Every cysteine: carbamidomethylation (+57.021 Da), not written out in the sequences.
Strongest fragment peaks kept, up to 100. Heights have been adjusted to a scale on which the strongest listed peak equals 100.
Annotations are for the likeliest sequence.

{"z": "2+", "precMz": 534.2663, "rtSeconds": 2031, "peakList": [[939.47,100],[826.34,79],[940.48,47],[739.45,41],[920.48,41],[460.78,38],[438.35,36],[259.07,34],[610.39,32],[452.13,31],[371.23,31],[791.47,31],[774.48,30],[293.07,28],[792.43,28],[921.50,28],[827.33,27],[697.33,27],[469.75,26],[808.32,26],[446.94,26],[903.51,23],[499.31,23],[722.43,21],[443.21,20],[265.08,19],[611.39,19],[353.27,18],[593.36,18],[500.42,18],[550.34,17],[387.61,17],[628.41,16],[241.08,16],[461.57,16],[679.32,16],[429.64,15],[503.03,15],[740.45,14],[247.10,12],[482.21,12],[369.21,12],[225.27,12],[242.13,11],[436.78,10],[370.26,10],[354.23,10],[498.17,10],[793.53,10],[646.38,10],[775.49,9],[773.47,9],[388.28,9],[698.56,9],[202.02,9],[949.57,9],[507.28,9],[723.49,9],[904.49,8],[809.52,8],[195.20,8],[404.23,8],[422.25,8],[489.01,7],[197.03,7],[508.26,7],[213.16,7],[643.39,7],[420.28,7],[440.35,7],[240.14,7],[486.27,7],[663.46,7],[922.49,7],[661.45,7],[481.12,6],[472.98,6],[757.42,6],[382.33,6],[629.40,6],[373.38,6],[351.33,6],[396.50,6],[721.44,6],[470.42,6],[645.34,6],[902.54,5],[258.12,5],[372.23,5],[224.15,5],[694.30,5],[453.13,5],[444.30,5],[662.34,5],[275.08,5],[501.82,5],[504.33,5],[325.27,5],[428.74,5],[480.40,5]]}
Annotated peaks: 697.33: y5, 826.34: y6 +E, 939.47: y7 +L, 371.23: b3 +KLE, 499.31: b4 +K, 628.41: b5 +E, 791.47: b6 +Y, 920.48: b7 +E, 460.78: b7++, 259.07: y2-H2O, 422.25: y3-H2O, 679.32: y5-H2O, 808.32: y6-H2O, 224.15: b2-H2O, 353.27: b3-H2O, 610.39: b5-H2O, 773.47: b6-H2O, 902.54: b7-H2O, 372.23: b3 13C, 629.40: b5 13C, 827.33: y6 13C, 921.50: b7 13C, 940.48: y7 13C
Peptide candidates:
1. KLEKEYEE (firm, 99%)
Molecular formula: C47H74N10O18
Calculated monoisotopic mass: 1066.5183 Da
Mass error: -0.2 ppm
Bond coverage: 7 of 7
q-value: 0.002
Protein match: Heat shock protein 90 homolog (swo1, P41887)
Residues: 538-545
Organism: Schizosaccharomyces pombe
Measured neutral mass: 1066.518 Da
Residues the ladder does not order: none

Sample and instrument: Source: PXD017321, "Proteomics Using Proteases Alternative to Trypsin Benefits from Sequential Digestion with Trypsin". The material is from Schizosaccharomyces pombe OY26. Instrument used: LTQ Orbitrap Elite. Fragmentation used: CID. Fragment m/z values are accurate only to about 0.5.